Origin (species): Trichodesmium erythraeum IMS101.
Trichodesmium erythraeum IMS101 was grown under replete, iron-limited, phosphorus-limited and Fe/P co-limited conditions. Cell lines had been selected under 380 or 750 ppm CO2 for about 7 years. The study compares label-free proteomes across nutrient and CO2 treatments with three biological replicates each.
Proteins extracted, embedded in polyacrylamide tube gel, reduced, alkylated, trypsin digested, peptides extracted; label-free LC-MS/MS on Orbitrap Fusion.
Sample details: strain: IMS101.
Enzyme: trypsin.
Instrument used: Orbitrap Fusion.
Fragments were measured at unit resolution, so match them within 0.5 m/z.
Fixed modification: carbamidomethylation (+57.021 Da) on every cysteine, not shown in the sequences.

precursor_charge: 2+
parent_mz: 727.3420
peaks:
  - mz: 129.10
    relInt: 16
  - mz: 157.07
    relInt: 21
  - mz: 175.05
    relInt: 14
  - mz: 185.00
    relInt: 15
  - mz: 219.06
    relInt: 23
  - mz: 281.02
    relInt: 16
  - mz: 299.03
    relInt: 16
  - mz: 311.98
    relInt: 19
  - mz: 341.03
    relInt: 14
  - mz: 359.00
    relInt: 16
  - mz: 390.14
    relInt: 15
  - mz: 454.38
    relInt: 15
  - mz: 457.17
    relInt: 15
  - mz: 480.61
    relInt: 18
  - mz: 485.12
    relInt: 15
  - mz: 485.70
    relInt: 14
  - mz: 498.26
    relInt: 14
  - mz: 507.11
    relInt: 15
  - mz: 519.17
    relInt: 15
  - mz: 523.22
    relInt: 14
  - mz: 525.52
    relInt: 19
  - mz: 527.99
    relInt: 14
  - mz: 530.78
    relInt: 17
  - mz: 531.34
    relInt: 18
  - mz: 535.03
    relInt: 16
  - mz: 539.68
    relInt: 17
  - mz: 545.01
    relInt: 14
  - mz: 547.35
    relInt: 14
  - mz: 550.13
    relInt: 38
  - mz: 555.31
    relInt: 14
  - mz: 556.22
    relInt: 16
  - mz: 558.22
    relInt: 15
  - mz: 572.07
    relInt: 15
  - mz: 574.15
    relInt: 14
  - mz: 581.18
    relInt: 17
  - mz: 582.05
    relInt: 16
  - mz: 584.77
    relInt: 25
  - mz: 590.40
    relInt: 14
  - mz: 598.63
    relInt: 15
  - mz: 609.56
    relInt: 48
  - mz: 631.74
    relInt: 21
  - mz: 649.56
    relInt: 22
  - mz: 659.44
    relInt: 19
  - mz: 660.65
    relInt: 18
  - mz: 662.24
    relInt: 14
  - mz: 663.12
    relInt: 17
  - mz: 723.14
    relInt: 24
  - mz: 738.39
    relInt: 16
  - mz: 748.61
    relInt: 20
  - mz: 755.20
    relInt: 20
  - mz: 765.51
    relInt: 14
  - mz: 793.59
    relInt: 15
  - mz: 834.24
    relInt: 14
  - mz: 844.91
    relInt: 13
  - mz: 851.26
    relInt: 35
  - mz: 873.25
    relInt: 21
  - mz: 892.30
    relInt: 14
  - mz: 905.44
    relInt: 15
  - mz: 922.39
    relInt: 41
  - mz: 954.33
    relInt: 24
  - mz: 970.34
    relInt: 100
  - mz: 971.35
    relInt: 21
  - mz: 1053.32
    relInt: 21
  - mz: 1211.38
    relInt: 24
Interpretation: LESAMAQGFESQR (prob. 0.99)
Molecular formula: C60H96N18O22S | Bonds covered: 8 of 12 | Measured neutral mass: 1452.669 Da | Order not shown by the fragments: L1-E2, S3-A4, G8-F9, S11-Q12
Assignments:
175.05  y1
311.98  b3-H2O
390.14  y3
519.17  y4
723.14  y6
834.24  y7-NH3
851.26  y7
922.39  y8
1053.32  y9
1211.38  y11